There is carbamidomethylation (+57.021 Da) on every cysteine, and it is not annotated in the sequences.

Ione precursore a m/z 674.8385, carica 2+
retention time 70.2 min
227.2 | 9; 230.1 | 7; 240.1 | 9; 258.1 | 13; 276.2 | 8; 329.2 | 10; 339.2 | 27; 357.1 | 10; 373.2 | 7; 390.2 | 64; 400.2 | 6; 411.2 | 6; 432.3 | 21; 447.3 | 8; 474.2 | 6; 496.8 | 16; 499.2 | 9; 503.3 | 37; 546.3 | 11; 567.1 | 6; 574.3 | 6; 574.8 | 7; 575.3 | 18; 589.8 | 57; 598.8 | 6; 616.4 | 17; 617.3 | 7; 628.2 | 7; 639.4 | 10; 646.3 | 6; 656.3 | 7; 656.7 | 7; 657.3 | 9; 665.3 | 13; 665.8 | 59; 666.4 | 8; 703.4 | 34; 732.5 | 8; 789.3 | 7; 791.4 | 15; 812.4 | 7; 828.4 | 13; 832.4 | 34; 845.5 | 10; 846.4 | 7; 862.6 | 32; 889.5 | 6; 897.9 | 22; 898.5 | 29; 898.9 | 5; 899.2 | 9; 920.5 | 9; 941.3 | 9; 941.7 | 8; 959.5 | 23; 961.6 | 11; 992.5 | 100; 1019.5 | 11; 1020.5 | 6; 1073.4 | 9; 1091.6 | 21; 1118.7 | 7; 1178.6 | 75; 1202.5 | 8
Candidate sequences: {"AVSVCESLLNEK": "very strong, 99%"}
Elemental formula: C56H97N15O21S; Backbone bonds with an ion: 11 of 11; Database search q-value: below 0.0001; Protein: methionine synthase (AB1Y20_000608, A0AB34K906); Residues: 970-981; Taxon: Prymnesium parvum; Residues whose order the peaks leave open: none
Ions assigned:
230.1: a3
240.1: b3-H2O
258.1: b3
276.2: y2
329.2: a4
339.2: b4-H2O
357.1: b4
373.2: y3-NH3
390.2: y3
496.8: y8²⁺
499.2: b5-H2O
503.3: y4
546.3: y9²⁺
589.8: y10²⁺
616.4: y5
617.3: y5 13C
628.2: b6-H2O
639.4: y11²⁺
646.3: b6
665.8: precursor-H2O²⁺
703.4: y6
828.4: b8-H2O
832.4: y7
846.4: b8
959.5: b9
992.5: y8
1091.6: y9
1178.6: y10
1202.5: b11

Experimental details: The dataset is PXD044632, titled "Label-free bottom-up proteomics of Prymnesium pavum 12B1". Organism(s): Prymnesium parvum. Experimental condition: strain: 12B1; material: lyophilized cell pellet; extract: tryptic peptides (urea/SDS lysate). Proteolysis: trypsin. The instrument was Orbitrap Fusion, and the fragmentation method was CID. Fragments were measured at unit resolution, so match them within 0.5 m/z.